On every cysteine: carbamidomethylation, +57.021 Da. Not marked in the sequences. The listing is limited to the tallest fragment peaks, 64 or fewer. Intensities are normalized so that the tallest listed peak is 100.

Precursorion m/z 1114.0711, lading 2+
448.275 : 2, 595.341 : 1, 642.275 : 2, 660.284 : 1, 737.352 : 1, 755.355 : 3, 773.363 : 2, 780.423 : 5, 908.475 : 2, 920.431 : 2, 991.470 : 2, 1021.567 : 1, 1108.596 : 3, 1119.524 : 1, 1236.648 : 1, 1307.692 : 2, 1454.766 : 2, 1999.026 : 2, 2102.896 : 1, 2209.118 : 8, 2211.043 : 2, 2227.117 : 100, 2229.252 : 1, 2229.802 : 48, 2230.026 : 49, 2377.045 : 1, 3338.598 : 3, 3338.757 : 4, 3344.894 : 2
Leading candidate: IDDGTGTIFAQSLQGQFSITK - 90%
Modifications: none; Elemental formula: C98H155N25O34; Mass error: +4.9 ppm; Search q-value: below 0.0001
Fragment assignments: 448.275 y4+; 595.341 y5+; 642.275 b7-H2O+; 660.284 b7+; 755.355 b8-H2O+; 773.363 b8+; 780.423 y7+; 908.475 y8+; 920.431 b9+; 991.470 b10+; 1021.567 y9+; 1108.596 y10+; 1119.524 b11+; 1236.648 y11+; 1307.692 y12+; 1454.766 y13+; 1999.026 y19+; 2227.117 precursor+

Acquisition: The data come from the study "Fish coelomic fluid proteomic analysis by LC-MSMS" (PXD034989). Digestion was done with trypsin. These spectra were measured on timsTOF Pro.